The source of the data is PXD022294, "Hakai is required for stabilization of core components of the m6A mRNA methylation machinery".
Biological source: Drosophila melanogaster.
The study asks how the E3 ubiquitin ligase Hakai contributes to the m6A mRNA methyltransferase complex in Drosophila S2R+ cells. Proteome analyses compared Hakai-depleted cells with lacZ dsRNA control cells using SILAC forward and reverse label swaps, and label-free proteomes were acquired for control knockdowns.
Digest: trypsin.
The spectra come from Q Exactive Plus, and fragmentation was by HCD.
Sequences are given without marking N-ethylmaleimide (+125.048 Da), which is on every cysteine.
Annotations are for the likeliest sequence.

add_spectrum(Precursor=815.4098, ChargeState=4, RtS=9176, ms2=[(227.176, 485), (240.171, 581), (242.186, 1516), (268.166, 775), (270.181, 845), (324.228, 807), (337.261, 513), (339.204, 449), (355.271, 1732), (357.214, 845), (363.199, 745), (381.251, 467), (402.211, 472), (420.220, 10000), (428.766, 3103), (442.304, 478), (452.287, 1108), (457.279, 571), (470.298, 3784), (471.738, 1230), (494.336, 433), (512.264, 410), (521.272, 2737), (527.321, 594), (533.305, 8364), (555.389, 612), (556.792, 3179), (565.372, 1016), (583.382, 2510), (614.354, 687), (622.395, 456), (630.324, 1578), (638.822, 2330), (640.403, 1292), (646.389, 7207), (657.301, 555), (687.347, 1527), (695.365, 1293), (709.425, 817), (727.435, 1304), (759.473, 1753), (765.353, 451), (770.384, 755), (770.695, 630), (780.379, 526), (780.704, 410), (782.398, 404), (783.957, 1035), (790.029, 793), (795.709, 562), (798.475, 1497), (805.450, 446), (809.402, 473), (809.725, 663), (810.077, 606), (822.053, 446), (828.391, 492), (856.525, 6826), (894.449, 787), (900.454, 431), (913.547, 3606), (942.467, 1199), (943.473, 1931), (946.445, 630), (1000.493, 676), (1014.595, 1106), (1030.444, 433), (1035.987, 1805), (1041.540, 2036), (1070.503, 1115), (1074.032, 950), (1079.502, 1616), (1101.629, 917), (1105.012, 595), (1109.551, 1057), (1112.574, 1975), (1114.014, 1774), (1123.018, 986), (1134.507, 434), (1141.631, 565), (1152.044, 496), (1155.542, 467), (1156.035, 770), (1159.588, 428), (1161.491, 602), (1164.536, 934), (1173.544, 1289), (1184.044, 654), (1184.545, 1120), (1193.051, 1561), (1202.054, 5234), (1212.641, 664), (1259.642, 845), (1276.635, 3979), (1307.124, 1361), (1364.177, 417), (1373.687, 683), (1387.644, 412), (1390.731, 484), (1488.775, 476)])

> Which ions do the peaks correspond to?
363.199 y3 +TSR; 420.220 y4 +G; 533.305 y5 +L; 646.389 y6 +L; 759.473 y7 +I; 856.525 y8 +P; 428.766 y8^2+; 913.547 y9 +G; 457.279 y9^2+; 1014.595 y10 +T; 1101.629 y11 +S; 1488.775 y15; 943.473 y18^2+ +PYH; 1000.493 y19^2+ +N; 1074.032 y20^2+ +F; 1109.551 y21^2+ +A; 657.301 b5; 770.384 b6 +I; 942.467 b8 +TA; 471.738 b8^2+; 1041.540 b9 +V; 521.272 b9^2+; 1112.574 b10 +A; 556.792 b10^2+; 1259.642 b11 +F; 630.324 b11^2+; 1373.687 b12 +N; 687.347 b12^2+; 1035.987 b18^2+; 1079.502 b19^2+ +S; 1123.018 b20^2+ +S; 1173.544 b21^2+ +T; 1202.054 b22^2+ +G; 1307.124 b24^2+ +PI; 402.211 y4-18; 512.264 b9-18^2+; 1070.503 b19-18^2+; 1114.014 b20-18^2+; 1164.536 b21-18^2+; 1193.051 b22-18^2+; 227.176 int. IL; 268.166 int. GPI; 324.228 int. PIL; 381.251 int. GPIL; 494.336 int. PILLG

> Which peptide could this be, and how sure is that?
FKDHEITAVAFNPYHGNESSTGPILLGTSR - 0.99